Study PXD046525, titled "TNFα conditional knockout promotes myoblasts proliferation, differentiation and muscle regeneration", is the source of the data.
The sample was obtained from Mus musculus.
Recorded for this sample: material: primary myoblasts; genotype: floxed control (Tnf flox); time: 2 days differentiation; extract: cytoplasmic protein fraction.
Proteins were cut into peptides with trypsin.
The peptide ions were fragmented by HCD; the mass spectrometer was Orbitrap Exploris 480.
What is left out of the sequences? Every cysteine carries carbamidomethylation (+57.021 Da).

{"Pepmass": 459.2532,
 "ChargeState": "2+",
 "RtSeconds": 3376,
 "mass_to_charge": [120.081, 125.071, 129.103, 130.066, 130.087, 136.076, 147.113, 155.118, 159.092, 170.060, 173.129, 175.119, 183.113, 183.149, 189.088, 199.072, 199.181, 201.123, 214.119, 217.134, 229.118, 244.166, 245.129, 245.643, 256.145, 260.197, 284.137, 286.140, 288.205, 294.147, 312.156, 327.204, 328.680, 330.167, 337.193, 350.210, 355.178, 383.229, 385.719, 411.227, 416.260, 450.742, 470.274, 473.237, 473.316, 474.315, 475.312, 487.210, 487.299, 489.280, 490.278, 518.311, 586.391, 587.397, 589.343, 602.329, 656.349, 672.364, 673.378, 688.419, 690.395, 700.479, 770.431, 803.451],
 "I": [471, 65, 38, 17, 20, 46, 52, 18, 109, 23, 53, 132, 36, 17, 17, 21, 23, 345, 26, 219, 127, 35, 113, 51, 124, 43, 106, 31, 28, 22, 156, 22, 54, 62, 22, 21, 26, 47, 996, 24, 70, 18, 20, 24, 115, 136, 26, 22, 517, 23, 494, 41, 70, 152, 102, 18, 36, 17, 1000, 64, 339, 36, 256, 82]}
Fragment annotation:
* 175.12 = y1 +R
* 288.21 = y2 +I
* 416.26 = y3 +Q
* 487.30 = y4 +A
* 673.38 = y5 +W
* 337.19 = y5^2
* 770.43 = y6 +P
* 385.72 = y6^2
* 245.13 = b2 +FP
* 470.27 = y4-NH3
* 656.35 = y5-NH3
* 328.68 = y5-NH3^2
* 217.13 = a2
* 450.74 = prec-NH3^2
* 355.18 = int PWA
* 120.08 = imm(F)
* 159.09 = imm(W)
Possible sequences:
  FPWAQIR | 0.99
PTMs: none | Calculated monoisotopic mass: 916.4919 Da | Mass error: -0.1 ppm | Explained intensity: 54% | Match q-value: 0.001 | Source protein: Leucyl-cystinyl aminopeptidase (Lnpep, Q8C129) | Position in protein: 161-167